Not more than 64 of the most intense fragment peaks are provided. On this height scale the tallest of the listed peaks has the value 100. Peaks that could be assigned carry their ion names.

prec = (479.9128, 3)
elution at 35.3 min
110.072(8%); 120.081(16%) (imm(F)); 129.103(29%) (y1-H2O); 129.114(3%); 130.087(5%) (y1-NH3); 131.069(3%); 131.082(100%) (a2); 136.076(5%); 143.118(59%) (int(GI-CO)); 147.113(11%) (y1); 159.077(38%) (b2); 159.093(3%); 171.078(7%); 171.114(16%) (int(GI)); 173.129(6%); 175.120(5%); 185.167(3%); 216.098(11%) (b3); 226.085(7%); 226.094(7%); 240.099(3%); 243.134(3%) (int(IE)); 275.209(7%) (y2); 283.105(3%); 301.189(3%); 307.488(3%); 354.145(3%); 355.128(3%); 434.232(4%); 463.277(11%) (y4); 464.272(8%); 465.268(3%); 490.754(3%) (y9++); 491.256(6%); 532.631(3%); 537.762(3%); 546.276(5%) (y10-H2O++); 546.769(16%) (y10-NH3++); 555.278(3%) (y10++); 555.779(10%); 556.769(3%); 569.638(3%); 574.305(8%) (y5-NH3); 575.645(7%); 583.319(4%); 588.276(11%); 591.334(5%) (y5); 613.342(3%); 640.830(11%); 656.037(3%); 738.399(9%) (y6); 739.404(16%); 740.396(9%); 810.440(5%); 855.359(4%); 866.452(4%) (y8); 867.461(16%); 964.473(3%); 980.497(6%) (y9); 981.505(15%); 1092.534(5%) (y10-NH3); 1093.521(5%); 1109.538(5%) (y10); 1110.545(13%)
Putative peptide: SAGIENGAFQGMKK
Posterior probability: 0.99
Modifications: none; Theoretical neutral mass: 1436.7082 Da; Mass error: +5.8 ppm; Explained intensity: 61%; Bond coverage: 10 of 13; Source protein: Decorin (DCN, A0A6J0S9P1); Measured neutral mass: 1436.717 Da; Residues whose order the peaks leave open: S1-A2, G7-A8, G11-M12

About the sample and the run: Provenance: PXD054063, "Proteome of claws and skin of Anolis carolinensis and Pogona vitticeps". Species in the dataset: Anolis carolinensis and Pogona vitticeps. Sample details: material: back skin. Proteolytic enzyme: trypsin. Fragmentation by HCD; spectra measured on Orbitrap Exploris 480.